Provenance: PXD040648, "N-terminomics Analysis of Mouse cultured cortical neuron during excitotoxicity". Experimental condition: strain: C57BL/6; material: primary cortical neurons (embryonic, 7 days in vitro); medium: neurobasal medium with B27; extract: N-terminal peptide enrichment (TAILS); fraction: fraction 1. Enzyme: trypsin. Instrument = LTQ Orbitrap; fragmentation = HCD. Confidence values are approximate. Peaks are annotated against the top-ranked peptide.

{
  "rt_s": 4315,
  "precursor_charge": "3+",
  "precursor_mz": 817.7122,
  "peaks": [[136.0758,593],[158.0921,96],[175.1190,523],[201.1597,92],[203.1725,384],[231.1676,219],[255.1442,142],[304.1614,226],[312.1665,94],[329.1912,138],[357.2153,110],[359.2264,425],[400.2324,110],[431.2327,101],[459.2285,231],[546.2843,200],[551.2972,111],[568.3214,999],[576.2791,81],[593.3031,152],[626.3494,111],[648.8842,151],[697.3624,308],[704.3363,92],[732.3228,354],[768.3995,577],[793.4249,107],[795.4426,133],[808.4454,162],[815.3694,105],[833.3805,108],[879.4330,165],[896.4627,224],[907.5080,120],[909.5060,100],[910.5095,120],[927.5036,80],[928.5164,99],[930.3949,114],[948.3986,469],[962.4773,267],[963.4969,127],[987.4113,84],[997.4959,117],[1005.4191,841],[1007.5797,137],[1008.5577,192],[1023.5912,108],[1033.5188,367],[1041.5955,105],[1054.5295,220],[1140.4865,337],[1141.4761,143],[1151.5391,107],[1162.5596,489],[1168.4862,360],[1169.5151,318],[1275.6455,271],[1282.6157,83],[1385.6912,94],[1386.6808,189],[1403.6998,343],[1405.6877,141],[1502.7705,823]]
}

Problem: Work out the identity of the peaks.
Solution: 136.0758 -> Y immonium; 158.0921 -> y1-NH3; 175.1190 -> y1; 255.1442 -> y2-NH3; 312.1665 -> y3-NH3; 329.1912 -> y3; 400.2324 -> y4; 551.2972 -> y6-NH3; 568.3214 -> y6; 576.2791 -> y12-H2O^2+; 697.3624 -> y7; 768.3995 -> y8; 833.3805 -> b15-H2O^2+; 879.4330 -> y9-NH3; 896.4627 -> y9; 1054.5295 -> y11; 1151.5391 -> y12-H2O; 1169.5151 -> b10

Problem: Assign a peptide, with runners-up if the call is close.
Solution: [Dimethyl]-M[Oxidation]EK[Dimethyl]SGETNGYLDGTQAEPAAGPR - good

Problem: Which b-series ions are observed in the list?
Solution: b10.

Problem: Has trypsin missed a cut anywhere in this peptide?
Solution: None present.

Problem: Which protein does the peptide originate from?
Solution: Neutral amino acid transporter A (Slc1a4, O35874), residues 1 to 23.

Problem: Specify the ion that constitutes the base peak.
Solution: m/z 568.3214 = y6; the last 6 residues (PAAGPR), charge 1+.